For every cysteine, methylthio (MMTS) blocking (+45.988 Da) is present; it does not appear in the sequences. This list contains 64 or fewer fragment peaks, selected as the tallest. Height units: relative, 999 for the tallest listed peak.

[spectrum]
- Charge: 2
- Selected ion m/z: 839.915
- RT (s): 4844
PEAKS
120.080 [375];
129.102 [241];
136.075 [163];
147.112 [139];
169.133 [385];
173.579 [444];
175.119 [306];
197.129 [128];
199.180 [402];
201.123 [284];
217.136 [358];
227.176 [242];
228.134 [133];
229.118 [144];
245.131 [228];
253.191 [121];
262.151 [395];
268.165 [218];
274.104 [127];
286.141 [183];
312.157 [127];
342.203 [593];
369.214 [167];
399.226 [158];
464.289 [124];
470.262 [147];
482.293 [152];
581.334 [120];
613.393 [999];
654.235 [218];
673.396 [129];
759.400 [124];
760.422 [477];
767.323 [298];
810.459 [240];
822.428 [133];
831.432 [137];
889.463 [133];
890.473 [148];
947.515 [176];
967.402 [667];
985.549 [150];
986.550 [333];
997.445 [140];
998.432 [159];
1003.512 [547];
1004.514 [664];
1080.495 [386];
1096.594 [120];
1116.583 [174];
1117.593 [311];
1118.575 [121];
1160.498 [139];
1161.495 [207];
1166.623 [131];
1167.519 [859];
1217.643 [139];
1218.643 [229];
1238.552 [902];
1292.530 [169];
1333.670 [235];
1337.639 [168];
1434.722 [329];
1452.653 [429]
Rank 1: ILDVASLEALNECSR
Confidence: 0.99
Not ruled out: n/a
Modified residues: only the fixed ones
Theoretical neutral mass: 1677.8066 Da
Explained intensity: 36%
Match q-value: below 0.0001
Protein's organism: Mus musculus
Measured neutral mass: 1677.815 Da
Residues the ladder does not order: E8-A9, N11-C13
Marked peaks: 175.119 is y1 | 262.151 is y2 | 654.235 is y5 | 767.323 is y6 | 967.402 is y8 | 1080.495 is y9 | 1167.519 is y10 | 1238.552 is y11 | 1337.639 is y12 | 1452.653 is y13 | 227.176 is b2 | 342.203 is b3 | 581.334 is b6-H2O | 199.180 is a2 | 286.141 is internal-DVA | 399.226 is internal-LDVA

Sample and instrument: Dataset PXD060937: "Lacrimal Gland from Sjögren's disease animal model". Sample origin: Mus musculus. The sample: material: lacrimal gland; strain: NOR/LtJ (NOD-derived); health: Sjögren's disease model (dry eye); time: 38 weeks of age; extract: urea lysate, S-Trap tryptic digest. Proteins were cut into peptides with trypsin. Tandem mass spectra were obtained on Orbitrap Fusion ETD by means of HCD fragmentation.